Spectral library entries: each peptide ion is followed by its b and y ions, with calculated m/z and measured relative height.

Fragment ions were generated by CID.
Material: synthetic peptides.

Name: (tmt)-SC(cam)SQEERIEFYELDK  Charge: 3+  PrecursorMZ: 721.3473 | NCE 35
262.14:6.0 = y2 / 317.20:1.0 = b1 / 375.22:6.0 = y3 / 472.22:1.0 = y7^2
477.23:2.0 = b2 / 504.27:3.0 = y4 / 528.77:1.0 = y8^2 / 553.76:6.0 = b7^2
564.26:2.0 = b3 / 606.82:5.0 = y9^2 / 610.30:3.0 = b8^2 / 667.33:4.0 = y5
671.34:27.0 = y10^2 / 674.82:15.0 = b9^2 / 692.32:7.0 = b4 / 748.36:23.0 = b10^2
799.89:1.0 = y12^2 / 814.40:4.0 = y6 / 821.37:19.0 = b5 / 829.89:30.0 = b11^2
843.40:4.0 = y13^2 / 894.41:100.0 = b12^2 / 923.42:2.0 = y14^2 / 943.44:4.0 = y7
950.41:26.0 = b6 / 1008.46:79.0 = b14^2 / 1056.52:2.0 = y8

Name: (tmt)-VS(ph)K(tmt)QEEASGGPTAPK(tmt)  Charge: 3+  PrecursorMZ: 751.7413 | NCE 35
272.69:3.0 = y3^2 / 329.24:8.0 = b1 / 371.74:4.0 = y5^2 / 376.28:11.0 = y1
400.25:3.0 = y6^2 / 427.25:4.0 = b3^2 / 428.76:2.0 = y7^2 / 472.27:8.0 = y8^2
473.33:65.0 = y2 / 491.28:9.0 = b4^2 / 496.24:2.0 = b2 / 507.79:4.0 = y9^2
544.37:14.0 = y3 / 555.80:11.0 = b5^2 / 572.31:10.0 = y10^2 / 620.32:16.0 = b6^2
636.84:24.0 = y11^2 / 645.41:9.0 = y4 / 655.84:22.0 = b7^2 / 699.36:10.0 = b8^2
700.86:8.0 = y12^2 / 727.87:21.0 = b9^2 / 742.47:100.0 = y5 / 756.38:7.0 = b10^2
799.49:17.0 = y6 / 804.91:3.0 = b11^2 / 853.49:1.0 = b3 / 855.43:2.0 = b12^2
856.51:17.0 = y7 / 879.49:19.0 = y13^2 / 890.95:15.0 = b13^2 / 943.54:13.0 = y8
981.55:4.0 = b4 / 1014.58:13.0 = y9 / 1110.60:5.0 = b5 / 1143.62:6.0 = y10
1272.66:8.0 = y11 / 1400.72:1.0 = y12 / 1511.75:3.0 = b10

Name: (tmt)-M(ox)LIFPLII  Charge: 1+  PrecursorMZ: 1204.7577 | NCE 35
377.21:3.0 = b1 / 455.32:2.0 = y4 / 490.29:10.0 = b2 / 602.39:4.0 = y5
603.37:40.0 = b3 / 750.44:100.0 = b4 / 828.56:2.0 = y7 / 847.49:2.0 = b5
960.58:37.0 = b6 / 1073.66:80.0 = b7

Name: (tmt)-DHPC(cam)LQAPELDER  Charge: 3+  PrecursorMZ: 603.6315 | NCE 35
175.12:1.0 = y1 / 304.16:29.0 = y2 / 345.20:4.0 = b1 / 370.17:15.0 = b4^2
379.69:9.0 = y6^2 / 415.21:2.0 = y7^2 / 419.19:2.0 = y3 / 426.72:8.0 = b5^2
479.24:1.0 = y8^2 / 482.26:70.0 = b2 / 490.74:37.0 = b6^2 / 526.26:60.0 = b7^2
532.27:8.0 = y4 / 535.78:3.0 = y9^2 / 574.79:2.0 = b8^2 / 579.31:4.0 = b3
615.79:2.0 = y10^2 / 639.31:3.0 = b9^2 / 661.32:1.0 = y5 / 664.32:100.0 = y11^2
695.85:3.0 = b10^2 / 739.34:2.0 = b4 / 753.37:56.0 = b11^2 / 758.37:45.0 = y6
817.89:12.0 = b12^2 / 829.41:19.0 = y7 / 852.42:4.0 = b5 / 957.46:7.0 = y8
980.48:3.0 = b6 / 1051.52:7.0 = b7 / 1070.55:6.0 = y9

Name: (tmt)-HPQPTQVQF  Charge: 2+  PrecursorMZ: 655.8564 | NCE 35
294.14:7.0 = y2 / 367.23:23.0 = b1 / 393.21:5.0 = y3 / 395.72:1.0 = b5^2
459.75:21.0 = b6^2 / 509.29:49.0 = b7^2 / 521.27:2.0 = y4 / 573.32:100.0 = b8^2
592.34:58.0 = b3 / 622.32:8.0 = y5 / 689.39:2.0 = b4 / 719.37:30.0 = y6
790.44:7.0 = b5 / 918.50:21.0 = b6 / 944.48:21.0 = y8 / 1017.57:39.0 = b7